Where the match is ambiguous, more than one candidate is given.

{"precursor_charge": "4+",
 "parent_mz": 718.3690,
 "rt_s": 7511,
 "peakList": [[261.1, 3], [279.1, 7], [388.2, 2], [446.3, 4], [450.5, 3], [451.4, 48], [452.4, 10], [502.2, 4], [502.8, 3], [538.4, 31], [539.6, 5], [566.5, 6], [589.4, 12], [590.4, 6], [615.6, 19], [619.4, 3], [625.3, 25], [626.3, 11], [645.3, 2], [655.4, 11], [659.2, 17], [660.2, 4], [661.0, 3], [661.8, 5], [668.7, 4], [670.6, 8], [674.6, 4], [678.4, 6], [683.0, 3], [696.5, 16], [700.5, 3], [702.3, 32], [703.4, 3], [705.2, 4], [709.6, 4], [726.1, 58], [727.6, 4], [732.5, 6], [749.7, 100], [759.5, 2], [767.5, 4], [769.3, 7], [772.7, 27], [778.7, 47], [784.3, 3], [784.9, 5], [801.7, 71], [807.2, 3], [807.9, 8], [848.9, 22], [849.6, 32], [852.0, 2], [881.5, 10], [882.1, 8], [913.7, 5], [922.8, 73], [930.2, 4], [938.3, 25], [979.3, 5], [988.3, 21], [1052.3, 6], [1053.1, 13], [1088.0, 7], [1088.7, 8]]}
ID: [TMTpro]-VRGPEYDAFLDEFMEAASSK[TMTpro]
Confidence: secure
Other candidates: n/a
Modifications: a TMTpro tag on the N-terminus and a TMTpro tag on K20; Calculated monoisotopic mass: 2869.4453 Da; Error: +0.5 ppm; Share of listed intensity explained: 32%; Bond coverage: 9 of 19; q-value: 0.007; From protein: NADP-dependent malic enzyme (Me1, P06801); Order not fixed by the main ion series: V1-F9, L10-E12
Annotation:
  451.4 y1
  452.4 y1 isotope
  538.4 y2
  539.6 y2 isotope
  589.4 a3
  625.3 y3
  626.3 y3 isotope
  670.6 b9 2+
  678.4 y4-H2O
  696.5 y4
  767.5 y5
  848.9 b12 2+
  922.8 b13 2+
  988.3 b14 2+
  1088.0 b16 2+

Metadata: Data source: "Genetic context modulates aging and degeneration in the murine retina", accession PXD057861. The sample derives from Mus musculus. Sample details: material: retina; mixed conditions: nine mouse strains at 4, 12 and 18 months, both sexes, plus pooled carrier channel. Protease used: trypsin. Which instrument and fragmentation? Orbitrap Eclipse and CID. Fragment m/z values are accurate only to about 0.5.